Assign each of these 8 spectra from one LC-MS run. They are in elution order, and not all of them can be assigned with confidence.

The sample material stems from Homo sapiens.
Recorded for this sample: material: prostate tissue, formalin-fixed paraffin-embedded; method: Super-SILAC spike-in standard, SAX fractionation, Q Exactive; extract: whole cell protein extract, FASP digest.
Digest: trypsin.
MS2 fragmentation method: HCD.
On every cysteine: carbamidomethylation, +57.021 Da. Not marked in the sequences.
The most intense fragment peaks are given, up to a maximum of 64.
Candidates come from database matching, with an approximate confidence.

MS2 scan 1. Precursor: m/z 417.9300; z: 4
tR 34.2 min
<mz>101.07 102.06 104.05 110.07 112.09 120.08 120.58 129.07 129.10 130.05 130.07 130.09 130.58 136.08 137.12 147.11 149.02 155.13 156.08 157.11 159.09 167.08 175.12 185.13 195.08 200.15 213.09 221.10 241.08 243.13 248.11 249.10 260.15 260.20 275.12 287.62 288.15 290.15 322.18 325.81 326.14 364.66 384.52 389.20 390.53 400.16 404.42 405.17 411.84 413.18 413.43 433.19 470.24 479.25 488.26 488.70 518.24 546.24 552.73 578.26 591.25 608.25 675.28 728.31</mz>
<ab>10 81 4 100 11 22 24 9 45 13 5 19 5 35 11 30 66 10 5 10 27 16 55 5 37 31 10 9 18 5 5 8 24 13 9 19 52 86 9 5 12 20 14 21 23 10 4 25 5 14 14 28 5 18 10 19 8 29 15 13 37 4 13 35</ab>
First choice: RMEEEQHHWDDR selected as M+1
P(correct): 0.90
Backbone bonds with an ion: 9 of 11
Protein: Zinc finger RNA-binding protein (ZFR, Q96KR1)
Fragment assignments: immonium Q at 101.07 | immonium E at 102.06 | immonium M at 104.05 | immonium H at 110.07 | immonium R-NH3 at 112.09 | y1-H2O at 157.11 | immonium W at 159.09 | y1 at 175.12 | a2 at 260.15 | int HH at 275.12 | y4-NH3++ at 287.62 | b2 at 288.15 | y2 at 290.15 | y5++ at 364.66 | a3 at 389.20 | b3-NH3 at 400.16 | y3 at 405.17 | prec-H2O++++ at 413.18 | prec-NH3++++ at 413.43 | y6++ at 433.19 | y7-NH3++ at 488.70 | a4 at 518.24 | b4 at 546.24 | y8-H2O++ at 552.73 | y4 at 591.25 | b5 at 675.28 | y5 at 728.31

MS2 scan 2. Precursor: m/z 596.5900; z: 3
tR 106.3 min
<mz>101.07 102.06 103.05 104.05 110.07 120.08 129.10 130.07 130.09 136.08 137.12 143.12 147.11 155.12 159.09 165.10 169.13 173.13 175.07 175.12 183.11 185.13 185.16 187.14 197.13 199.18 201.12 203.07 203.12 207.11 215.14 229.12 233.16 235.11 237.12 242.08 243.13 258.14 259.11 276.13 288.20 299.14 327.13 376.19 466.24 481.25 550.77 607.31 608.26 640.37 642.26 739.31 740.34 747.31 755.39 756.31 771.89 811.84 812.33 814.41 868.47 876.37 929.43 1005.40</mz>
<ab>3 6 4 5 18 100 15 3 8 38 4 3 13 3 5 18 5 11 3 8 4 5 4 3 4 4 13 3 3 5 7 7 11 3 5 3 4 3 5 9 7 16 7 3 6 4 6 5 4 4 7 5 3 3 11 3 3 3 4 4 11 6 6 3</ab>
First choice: FQEVFMEHMSNMEK selected as M+1
P(correct): 0.90
Backbone bonds with an ion: 8 of 13
Protein: Macrophage scavenger receptor types I and II (MSR1, P21757)
Fragment assignments: immonium Q at 101.07 | immonium E at 102.06 | immonium M at 104.05 | immonium H at 110.07 | immonium F at 120.08 | y1-H2O at 129.10 | y1-NH3 at 130.09 | y1 at 147.11 | y2-H2O at 258.14 | b2-NH3 at 259.11 | b2 at 276.13 | int EVF at 376.19 | y5 at 608.26 | y10++ at 642.26 | y6 at 739.31 | b12-H2O++ at 747.31 | b12++ at 756.31 | b13-H2O++ at 811.84 | b13-NH3++ at 812.33 | y7 at 876.37 | y8 at 1005.40

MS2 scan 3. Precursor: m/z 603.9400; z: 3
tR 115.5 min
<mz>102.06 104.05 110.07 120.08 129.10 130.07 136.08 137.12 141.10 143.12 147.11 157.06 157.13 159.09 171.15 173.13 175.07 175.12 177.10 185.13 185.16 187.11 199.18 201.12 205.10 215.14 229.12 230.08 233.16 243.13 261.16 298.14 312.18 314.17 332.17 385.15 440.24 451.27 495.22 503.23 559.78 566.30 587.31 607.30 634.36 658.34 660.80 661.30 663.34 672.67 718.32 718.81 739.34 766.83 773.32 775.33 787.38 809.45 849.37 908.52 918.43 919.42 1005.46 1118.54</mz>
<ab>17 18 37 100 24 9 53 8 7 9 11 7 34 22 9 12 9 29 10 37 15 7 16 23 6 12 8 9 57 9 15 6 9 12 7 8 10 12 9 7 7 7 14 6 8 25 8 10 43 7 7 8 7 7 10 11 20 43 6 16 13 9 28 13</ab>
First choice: IFNDN(+0.98)SLSMEAFQHR
P(correct): 0.90
Backbone bonds with an ion: 12 of 14
Protein: Signal transducer and activator of transcription 6 (STAT6, P42226)
Fragment assignments: immonium E at 102.06 | immonium M at 104.05 | immonium H at 110.07 | immonium F at 120.08 | int SL-CO at 173.13 | y1 at 175.12 | int SL at 201.12 | int ND at 230.08 | a2 at 233.16 | b2 at 261.16 | y2 at 312.18 | y3 at 440.24 | y8++ at 503.23 | y9++ at 559.78 | y4 at 587.31 | y5 at 658.34 | y11++ at 660.80 | y11++ isotope at 661.30 | y12++ at 718.32 | y13-NH3++ at 766.83 | y13++ at 775.33 | y6 at 787.38 | y7 at 918.43 | y8 at 1005.46 | y9 at 1118.54

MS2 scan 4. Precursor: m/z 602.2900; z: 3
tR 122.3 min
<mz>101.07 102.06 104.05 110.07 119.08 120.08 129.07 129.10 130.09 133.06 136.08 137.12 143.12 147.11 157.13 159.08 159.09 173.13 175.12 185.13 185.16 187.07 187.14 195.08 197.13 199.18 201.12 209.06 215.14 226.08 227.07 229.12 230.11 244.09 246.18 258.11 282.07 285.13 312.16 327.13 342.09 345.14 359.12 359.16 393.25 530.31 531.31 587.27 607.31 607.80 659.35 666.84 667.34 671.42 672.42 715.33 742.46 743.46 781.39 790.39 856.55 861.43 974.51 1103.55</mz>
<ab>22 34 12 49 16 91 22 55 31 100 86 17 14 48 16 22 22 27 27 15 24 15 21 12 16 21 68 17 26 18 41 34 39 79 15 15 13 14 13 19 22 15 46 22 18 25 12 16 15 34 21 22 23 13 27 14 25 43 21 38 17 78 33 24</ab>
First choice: DQDLTQEIAMEHFVK selected as M+1
P(correct): 0.90
Backbone bonds with an ion: 12 of 14
Protein: A-kinase anchor protein 8-like (AKAP8L, Q9ULX6)
Fragment assignments: immonium Q at 101.07 | immonium E at 102.06 | immonium M at 104.05 | immonium H at 110.07 | immonium F at 120.08 | y1-H2O at 129.10 | y1-NH3 at 130.09 | y1 at 147.11 | int IA-CO at 157.13 | int IA at 185.13 | int LT-CO at 187.14 | y3++ at 197.13 | int DL-CO at 201.12 | int LT at 215.14 | b2-H2O at 226.08 | b2-NH3 at 227.07 | int DL at 229.12 | int TQ at 230.11 | b2 at 244.09 | y2 at 246.18 | int QE at 258.11 | int HF at 285.13 | b3-NH3 at 342.09 | b3 at 359.12 | int TQE at 359.16 | y3 at 393.25 | y4 at 530.31 | y10-H2O++ at 607.31 | y10-NH3++ at 607.80 | y5 at 659.35 | y11++ at 666.84 | y11++ isotope at 667.34 | y6 at 790.39 | y7 at 861.43 | y8 at 974.51 | y9 at 1103.55

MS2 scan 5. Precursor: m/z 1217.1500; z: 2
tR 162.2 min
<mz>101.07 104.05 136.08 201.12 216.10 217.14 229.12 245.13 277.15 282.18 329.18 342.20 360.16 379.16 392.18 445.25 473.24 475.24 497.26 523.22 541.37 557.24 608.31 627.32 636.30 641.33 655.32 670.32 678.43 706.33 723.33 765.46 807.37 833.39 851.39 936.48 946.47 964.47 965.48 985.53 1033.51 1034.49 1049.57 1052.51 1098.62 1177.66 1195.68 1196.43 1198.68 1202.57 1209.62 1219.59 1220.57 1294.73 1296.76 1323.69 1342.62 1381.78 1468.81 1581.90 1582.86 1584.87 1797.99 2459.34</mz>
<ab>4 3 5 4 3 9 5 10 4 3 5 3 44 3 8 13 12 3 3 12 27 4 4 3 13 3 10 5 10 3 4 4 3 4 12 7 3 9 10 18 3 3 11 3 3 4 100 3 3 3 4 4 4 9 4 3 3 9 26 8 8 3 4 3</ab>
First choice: MLDLYSQISSVPIGYSHPALLK selected as M+1
P(correct): 0.90
Backbone bonds with an ion: 15 of 21
Protein: 4-aminobutyrate aminotransferase, mitochondrial (ABAT, P80404)
Fragment assignments: immonium Q at 101.07 | immonium M at 104.05 | immonium Y at 136.08 | int IS at 201.12 | int SQ at 216.10 | a2 at 217.14 | int LD at 229.12 | b2 at 245.13 | int LY at 277.15 | int PAL at 282.18 | int SQI at 329.18 | int LDL at 342.20 | b3 at 360.16 | int YSQ at 379.16 | int DLY at 392.18 | a4 at 445.25 | b4 at 473.24 | y5 at 541.37 | a5 at 608.31 | b5 at 636.30 | int PIGYSH at 655.32 | y6 at 678.43 | b6 at 723.33 | y7 at 765.46 | b7-H2O at 833.39 | b7 at 851.39 | a8 at 936.48 | b17++ at 946.47 | b8 at 964.47 | b8 isotope at 965.48 | y9 at 985.53 | b9-H2O at 1033.51 | b9-NH3 at 1034.49 | y10 at 1098.62 | y11-H2O at 1177.66 | y11 at 1195.68 | b11-H2O at 1219.59 | b11-NH3 at 1220.57 | y12 at 1294.73 | y13 at 1381.78 | y14 at 1468.81 | y15 at 1581.90

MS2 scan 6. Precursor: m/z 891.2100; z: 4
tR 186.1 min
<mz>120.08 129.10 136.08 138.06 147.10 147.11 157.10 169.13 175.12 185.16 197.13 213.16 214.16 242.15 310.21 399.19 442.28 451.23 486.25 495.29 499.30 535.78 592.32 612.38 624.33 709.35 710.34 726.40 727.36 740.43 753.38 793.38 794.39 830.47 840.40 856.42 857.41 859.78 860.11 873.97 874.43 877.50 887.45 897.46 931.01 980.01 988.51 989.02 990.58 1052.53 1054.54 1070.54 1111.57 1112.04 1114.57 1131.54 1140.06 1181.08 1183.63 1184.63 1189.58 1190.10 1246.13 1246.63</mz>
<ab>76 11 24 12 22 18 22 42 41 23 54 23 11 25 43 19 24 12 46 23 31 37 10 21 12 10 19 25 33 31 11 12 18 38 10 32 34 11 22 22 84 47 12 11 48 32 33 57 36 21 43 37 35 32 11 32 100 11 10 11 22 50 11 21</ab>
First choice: QLSPTEAFPVLVGDMDNSGSLNAQVIHQLGPGLR selected as M+1
P(correct): 0.85
Backbone bonds with an ion: 18 of 33
Protein: Mitochondrial import receptor subunit TOM40 homolog (TOMM40, O96008)
Fragment assignments: immonium F at 120.08 | int VG-CO at 129.10 | int VG at 157.10 | int PV-CO at 169.13 | y1 at 175.12 | int VL-CO at 185.16 | int PV at 197.13 | int VL at 213.16 | a2 at 214.16 | b2 at 242.15 | int PVL at 310.21 | int PTEA at 399.19 | y4 at 442.28 | y5 at 499.30 | y6 at 612.38 | b7-H2O at 709.35 | b7-NH3 at 710.34 | b7 at 727.36 | y7 at 740.43 | y16++ at 830.47 | b8-H2O at 856.42 | b8-NH3 at 857.41 | y17++ at 873.97 | b8 at 874.43 | y8 at 877.50 | y18++ at 931.01 | y19-NH3++ at 980.01 | y19++ at 988.51 | y9 at 990.58 | b10-H2O at 1052.53 | b10 at 1070.54 | y21++ at 1111.57 | y22-NH3++ at 1131.54 | y22++ at 1140.06 | y23-NH3++ at 1181.08 | b11 at 1183.63 | b11 isotope at 1184.63 | y23++ at 1189.58 | y24++ at 1246.13 | y24++ isotope at 1246.63

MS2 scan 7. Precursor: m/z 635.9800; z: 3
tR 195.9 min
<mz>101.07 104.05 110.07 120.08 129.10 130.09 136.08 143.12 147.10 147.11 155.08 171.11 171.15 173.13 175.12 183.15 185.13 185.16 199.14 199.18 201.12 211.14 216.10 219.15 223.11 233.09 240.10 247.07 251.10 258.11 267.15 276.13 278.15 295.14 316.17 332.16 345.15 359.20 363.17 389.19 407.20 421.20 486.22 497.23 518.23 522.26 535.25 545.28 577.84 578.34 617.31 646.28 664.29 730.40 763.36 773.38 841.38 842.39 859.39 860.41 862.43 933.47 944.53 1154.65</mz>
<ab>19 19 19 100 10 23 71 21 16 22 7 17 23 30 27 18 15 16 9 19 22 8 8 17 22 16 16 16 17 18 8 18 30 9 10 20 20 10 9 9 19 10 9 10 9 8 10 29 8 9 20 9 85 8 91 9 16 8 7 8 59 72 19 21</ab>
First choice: YSVFFQSLAVVEQEMK selected as M+1
P(correct): 0.75
Alternatives: YSVFFQ(+0.98)SLAVVEQEMK (0.15)
Either deamidation, or the instrument picked a heavier isotope.
Protein: 26S proteasome non-ATPase regulatory subunit 6 (PSMD6, Q15008)
Fragment assignments for the leading candidate: immonium Q at 101.07 | immonium M at 104.05 | immonium F at 120.08 | y1-H2O at 129.10 | y1-NH3 at 130.09 | immonium Y at 136.08 | int AV-CO at 143.12 | y1 at 147.11 | int AV at 171.11 | int VV-CO at 171.15 | int SL-CO at 173.13 | int LA at 185.13 | int VV at 199.14 | int SL at 201.12 | int QS at 216.10 | a2 at 223.11 | b2-H2O at 233.09 | int EQ-H2O at 240.10 | b2 at 251.10 | int EQ at 258.11 | int FF-CO at 267.15 | int FQ at 276.13 | y2 at 278.15 | int FF at 295.14 | b3-H2O at 332.16 | int FQS-H2O at 345.15 | int FQS at 363.17 | y3-H2O at 389.19 | y3 at 407.20 | int VEQE at 486.22 | b4 at 497.23 | y4-NH3 at 518.23 | y4 at 535.25 | y5-H2O at 646.28 | y5 at 664.29 | y6 at 763.36 | b7-H2O at 841.38 | b7 at 859.39 | y7 at 862.43 | y8 at 933.47

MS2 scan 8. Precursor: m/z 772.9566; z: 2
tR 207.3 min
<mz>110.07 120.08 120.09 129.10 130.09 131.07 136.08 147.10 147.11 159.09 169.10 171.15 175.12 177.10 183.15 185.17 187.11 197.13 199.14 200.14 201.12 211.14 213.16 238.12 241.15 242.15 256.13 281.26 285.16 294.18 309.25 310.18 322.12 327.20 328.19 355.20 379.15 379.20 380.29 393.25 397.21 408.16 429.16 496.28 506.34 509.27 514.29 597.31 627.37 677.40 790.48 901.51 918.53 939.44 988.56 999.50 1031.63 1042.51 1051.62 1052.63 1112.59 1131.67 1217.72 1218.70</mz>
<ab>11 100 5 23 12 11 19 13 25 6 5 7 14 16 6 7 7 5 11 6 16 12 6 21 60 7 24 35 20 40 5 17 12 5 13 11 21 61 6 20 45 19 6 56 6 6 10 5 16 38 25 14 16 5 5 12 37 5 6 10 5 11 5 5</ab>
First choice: (+42.01)-VVSSVLQLGNIVFK
P(correct): 0.99
Backbone bonds with an ion: 10 of 13
Protein: Myosin-11 (MYH11, P35749)
Fragment assignments: immonium F at 120.08 | y1-H2O at 129.10 | y1-NH3 at 130.09 | y1 at 147.11 | int VS-H2O at 169.10 | int VS at 187.11 | a2 at 213.16 | b2 at 241.15 | int LQ at 242.15 | int LGN at 285.16 | y2 at 294.18 | b3-H2O at 310.18 | int NIV at 327.20 | b3 at 328.19 | y3 at 393.25 | b4-H2O at 397.21 | b5-H2O at 496.28 | y4 at 506.34 | b5 at 514.29 | b6 at 627.37 | y6 at 677.40 | y7 at 790.48 | y8-NH3 at 901.51 | y8 at 918.53 | y9 at 1031.63 | y11 at 1217.72